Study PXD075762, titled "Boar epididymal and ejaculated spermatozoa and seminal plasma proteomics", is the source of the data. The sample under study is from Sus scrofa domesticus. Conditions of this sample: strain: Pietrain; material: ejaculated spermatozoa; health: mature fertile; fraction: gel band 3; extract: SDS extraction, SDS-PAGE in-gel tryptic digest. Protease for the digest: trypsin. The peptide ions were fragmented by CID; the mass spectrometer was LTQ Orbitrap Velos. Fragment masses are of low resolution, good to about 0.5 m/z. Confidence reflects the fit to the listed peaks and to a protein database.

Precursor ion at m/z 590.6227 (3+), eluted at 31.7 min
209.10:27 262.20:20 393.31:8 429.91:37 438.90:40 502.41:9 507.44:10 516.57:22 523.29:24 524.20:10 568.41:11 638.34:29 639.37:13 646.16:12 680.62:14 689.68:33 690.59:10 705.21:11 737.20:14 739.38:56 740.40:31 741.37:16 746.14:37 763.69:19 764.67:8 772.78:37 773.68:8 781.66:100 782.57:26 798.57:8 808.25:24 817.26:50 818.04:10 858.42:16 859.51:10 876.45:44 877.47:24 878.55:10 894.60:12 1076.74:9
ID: HAAISLTSLHTDSC[+57.0215]TR (0.99)
PTMs: carbamidomethylation on C14
Formula: C72H120N24O26S
Cleavages seen: 10 of 15
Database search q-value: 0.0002
Observed mass: 1768.846 Da
Residues the ladder does not order: L6-L9, S13-T15
Peak assignments: 209.10 b2, 262.20 b3-18 or y4^2+, 393.31 b4, 438.90 y7^2+ or b9-18^2+, 507.44 b10-18^2+, 516.57 b10^2+, 523.29 y4, 524.20 y4 iso1, 638.34 y5, 639.37 y5 iso1, 646.16 y11^2+, 680.62 y12-18^2+, 689.68 y12^2+, 739.38 y6, 740.40 y6 iso1, 746.14 y13^2+, 781.66 y14^2+, 798.57 b15^2+, 817.26 y15^2+, 858.42 y7-18, 859.51 y7-18 iso1, 876.45 y7, 877.47 y7 iso1, 894.60 b9